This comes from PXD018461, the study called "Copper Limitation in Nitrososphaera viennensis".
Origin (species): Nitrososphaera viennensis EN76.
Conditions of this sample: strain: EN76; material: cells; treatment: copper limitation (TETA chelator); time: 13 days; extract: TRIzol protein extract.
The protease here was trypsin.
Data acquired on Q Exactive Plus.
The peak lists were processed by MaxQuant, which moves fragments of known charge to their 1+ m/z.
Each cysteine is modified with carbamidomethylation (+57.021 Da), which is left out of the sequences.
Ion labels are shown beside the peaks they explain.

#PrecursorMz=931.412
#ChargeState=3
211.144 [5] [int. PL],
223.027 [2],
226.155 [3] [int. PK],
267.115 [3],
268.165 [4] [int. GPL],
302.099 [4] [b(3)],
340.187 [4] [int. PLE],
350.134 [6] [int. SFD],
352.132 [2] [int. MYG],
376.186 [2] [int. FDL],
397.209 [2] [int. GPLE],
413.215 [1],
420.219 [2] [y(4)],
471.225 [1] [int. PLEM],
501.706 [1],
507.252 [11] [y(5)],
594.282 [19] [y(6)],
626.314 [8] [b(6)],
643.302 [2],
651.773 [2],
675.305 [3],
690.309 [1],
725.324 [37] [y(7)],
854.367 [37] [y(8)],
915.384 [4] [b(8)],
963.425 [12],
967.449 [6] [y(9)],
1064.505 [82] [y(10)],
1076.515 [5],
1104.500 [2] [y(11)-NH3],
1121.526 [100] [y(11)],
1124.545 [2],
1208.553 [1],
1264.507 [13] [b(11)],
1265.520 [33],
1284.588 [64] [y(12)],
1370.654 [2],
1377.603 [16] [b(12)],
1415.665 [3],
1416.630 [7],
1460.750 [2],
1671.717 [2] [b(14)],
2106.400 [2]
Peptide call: ADDPKVCESFDLMYGPLEMSSGSTR
How sure: 99%
Next best: none
Modifications: only the fixed ones | Molecular formula: C117H182N30O43S3 | Calculated mass: 2791.2139 Da | Explained intensity: 84% | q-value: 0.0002 | From protein: Aspartate--tRNA(Asp/Asn) ligase (aspS2, A0A060HJF1) | Position in protein: 389-413 | Organism: Nitrososphaera viennensis | Neutral mass: 2791.214 Da | Residues whose order the peaks leave open: A1-D3, P4-V6, C7-E8, S9-D11, G22-R25